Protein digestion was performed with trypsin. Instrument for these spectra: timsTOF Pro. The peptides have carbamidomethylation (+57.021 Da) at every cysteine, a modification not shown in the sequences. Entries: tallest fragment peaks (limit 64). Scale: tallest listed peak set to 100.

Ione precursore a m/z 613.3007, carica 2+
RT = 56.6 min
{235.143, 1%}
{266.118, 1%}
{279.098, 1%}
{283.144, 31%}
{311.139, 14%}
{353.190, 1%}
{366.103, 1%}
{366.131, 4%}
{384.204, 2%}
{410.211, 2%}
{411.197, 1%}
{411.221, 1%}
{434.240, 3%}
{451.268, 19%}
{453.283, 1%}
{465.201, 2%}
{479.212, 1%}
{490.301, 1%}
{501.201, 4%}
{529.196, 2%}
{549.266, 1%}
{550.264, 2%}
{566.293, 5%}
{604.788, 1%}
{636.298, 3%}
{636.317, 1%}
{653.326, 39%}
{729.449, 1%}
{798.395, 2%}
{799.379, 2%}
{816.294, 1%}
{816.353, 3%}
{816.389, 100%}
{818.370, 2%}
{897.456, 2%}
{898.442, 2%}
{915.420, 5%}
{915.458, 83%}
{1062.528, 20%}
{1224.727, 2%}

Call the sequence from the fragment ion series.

The neutral mass of the precursor (m/z 613.3007, 2+) is 1224.587 Da.

From the C-terminus, the y series, with water plus one proton (19.018) as its origin:
y(n) 451.268: +432.250 = an unassigned stretch
y(n) 566.293: +115.025 = D
y(n) 653.326: +87.033 = S
y(n) 816.389: +163.063 = Y
y(n) 915.458: +99.069 = V
y(n) 1062.528: +147.070 = F
End of the y ladder to MH+: 163.07 = Y

Starting from a proton (1.007), the b series reads from the N-terminus:
b2 311.139: +310.132 = possibly F + Y (order not shown)
b3 410.211: +99.072 = V

These steps get as far as YFVYSD[432.250 Da], leaving the gaps open.

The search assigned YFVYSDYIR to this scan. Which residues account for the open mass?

- YIR: calculated 432.249, observed 432.250
Whole peptide: calculated 1224.582 Da, measured 1224.587.

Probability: 0.99
Marked peaks: int DY (279.098), a2 (283.144), b2 (311.139), int YSD (366.131), b3 (410.211), y3-NH3 (434.240), y3 (451.268), int VYSD (465.201), int SDYI (479.212), int YSDY (529.196), y4-NH3 (549.266), y4 (566.293), precursor-NH3^2 (604.788), y5-NH3 (636.298), y5 (653.326), y6 (816.389), y7-H2O (897.456), y7-NH3 (898.442), y7 (915.458), y8 (1062.528)